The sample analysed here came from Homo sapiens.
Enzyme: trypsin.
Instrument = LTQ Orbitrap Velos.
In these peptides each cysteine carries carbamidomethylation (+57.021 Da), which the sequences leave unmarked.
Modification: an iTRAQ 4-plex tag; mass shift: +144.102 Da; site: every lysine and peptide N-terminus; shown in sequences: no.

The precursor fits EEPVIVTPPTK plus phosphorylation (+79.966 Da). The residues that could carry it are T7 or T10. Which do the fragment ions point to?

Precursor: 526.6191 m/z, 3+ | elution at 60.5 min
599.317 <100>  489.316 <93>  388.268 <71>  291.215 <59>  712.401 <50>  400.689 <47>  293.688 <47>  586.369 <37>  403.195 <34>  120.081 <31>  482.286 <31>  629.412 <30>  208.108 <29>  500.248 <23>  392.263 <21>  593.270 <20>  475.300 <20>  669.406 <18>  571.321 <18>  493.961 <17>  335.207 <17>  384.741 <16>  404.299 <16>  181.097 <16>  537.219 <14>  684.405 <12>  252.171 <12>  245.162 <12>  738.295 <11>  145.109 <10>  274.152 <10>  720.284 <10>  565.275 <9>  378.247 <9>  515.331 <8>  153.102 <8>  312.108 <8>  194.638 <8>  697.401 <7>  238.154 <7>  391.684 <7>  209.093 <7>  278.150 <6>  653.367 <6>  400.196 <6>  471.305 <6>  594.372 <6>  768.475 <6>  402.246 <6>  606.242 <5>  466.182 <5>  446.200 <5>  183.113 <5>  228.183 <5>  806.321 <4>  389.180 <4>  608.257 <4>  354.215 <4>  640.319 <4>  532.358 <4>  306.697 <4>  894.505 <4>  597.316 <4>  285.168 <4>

Localization to T7 is in line with y4^2+ at 293.688, y3 at 489.316 and y4 at 586.369; localization to T10 is not. Answer: T7 (EEPVIVT[Phospho]PPTK).

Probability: 99%
Explained peaks: b4 at 599.32, y3 at 489.32, y1 at 291.22, b5 at 712.40, y4^2+ at 293.69, y4 at 586.37, b2 at 403.20, b3 at 500.25, y2 at 392.26, y5-H3PO4 at 669.41, a4 at 571.32, parent-H3PO4^3+ at 493.96, y5-H3PO4^2+ at 335.21, y6-H3PO4^2+ at 384.74, a5 at 684.41, y3^2+ at 245.16, cleaved tag at 145.11, b1 at 274.15, y3-H2O at 471.31, y6-H3PO4 at 768.48, b7-H3PO4 at 894.51